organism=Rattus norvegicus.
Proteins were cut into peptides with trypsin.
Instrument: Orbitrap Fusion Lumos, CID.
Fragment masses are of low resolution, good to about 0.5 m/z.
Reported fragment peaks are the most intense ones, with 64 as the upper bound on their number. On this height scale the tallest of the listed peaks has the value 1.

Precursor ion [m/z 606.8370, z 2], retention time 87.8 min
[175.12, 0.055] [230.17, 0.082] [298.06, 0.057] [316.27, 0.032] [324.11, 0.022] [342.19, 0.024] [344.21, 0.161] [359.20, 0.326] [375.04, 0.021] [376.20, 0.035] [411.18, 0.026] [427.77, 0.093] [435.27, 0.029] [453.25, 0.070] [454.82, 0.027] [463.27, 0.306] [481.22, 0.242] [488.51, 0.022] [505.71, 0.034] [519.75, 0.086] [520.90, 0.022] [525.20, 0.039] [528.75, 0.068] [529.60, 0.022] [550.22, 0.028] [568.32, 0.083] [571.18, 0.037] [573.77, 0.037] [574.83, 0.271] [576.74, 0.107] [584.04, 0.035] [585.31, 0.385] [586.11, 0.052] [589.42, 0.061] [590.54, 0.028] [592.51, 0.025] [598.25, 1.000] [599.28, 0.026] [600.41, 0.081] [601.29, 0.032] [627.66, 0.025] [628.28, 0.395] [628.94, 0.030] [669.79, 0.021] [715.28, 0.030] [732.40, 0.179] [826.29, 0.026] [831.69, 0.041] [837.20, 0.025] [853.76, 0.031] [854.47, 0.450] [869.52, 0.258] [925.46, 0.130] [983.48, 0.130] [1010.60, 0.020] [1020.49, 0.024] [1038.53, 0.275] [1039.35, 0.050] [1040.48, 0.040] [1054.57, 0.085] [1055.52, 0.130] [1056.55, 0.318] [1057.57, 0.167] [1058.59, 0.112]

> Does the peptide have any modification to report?
The answer is yes: a TMT 6/10/11-plex tag on the N-terminus.

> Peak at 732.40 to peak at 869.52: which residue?
The gap equals 137.12 and corresponds to histidine (H), which has a residue mass of 137.06.

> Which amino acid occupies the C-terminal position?
Arginine, symbol R.

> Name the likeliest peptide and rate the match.
(+229.16)-NHFPEALR - near certain

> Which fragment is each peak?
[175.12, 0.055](y1) [230.17, 0.082](unknown) [298.06, 0.057](unknown) [316.27, 0.032](a1) [324.11, 0.022](unknown) [342.19, 0.024](y3-NH3) [344.21, 0.161](b1) [359.20, 0.326](y3) [375.04, 0.021](unknown) [376.20, 0.035](unknown) [411.18, 0.026](unknown) [427.77, 0.093](b5²⁺) [435.27, 0.029](y7²⁺) [453.25, 0.070](a2) [454.82, 0.027](unknown) [463.27, 0.306](b2-H2O or b6²⁺) [481.22, 0.242](b2) [488.51, 0.022](unknown) [505.71, 0.034](unknown) [519.75, 0.086](b7²⁺) [520.90, 0.022](unknown) [525.20, 0.039](unknown) [528.75, 0.068](unknown) [529.60, 0.022](unknown) [550.22, 0.028](unknown) [568.32, 0.083](y5-NH3) [571.18, 0.037](unknown) [573.77, 0.037](unknown) [574.83, 0.271](unknown) [576.74, 0.107](unknown) [584.04, 0.035](unknown) [585.31, 0.385](y5) [586.11, 0.052](y5 M+1) [589.42, 0.061](unknown) [590.54, 0.028](unknown) [592.51, 0.025](unknown) [598.25, 1.000](precursor-H2O²⁺) [599.28, 0.026](unknown) [600.41, 0.081](a3) [601.29, 0.032](unknown) [627.66, 0.025](unknown) [628.28, 0.395](b3) [628.94, 0.030](unknown) [669.79, 0.021](unknown) [715.28, 0.030](y6-NH3) [732.40, 0.179](y6) [826.29, 0.026](unknown) [831.69, 0.041](unknown) [837.20, 0.025](unknown) [853.76, 0.031](unknown) [854.47, 0.450](b5) [869.52, 0.258](y7) [925.46, 0.130](b6) [983.48, 0.130](unknown) [1010.60, 0.020](unknown) [1020.49, 0.024](b7-H2O) [1038.53, 0.275](b7) [1039.35, 0.050](b7 M+1) [1040.48, 0.040](unknown) [1054.57, 0.085](unknown) [1055.52, 0.130](unknown) [1056.55, 0.318](unknown) [1057.57, 0.167](unknown) [1058.59, 0.112](unknown)

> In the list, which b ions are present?
b1, b2, b3, b5, b6 and b7.

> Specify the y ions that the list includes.
y1, y3, y5, y6 and y7.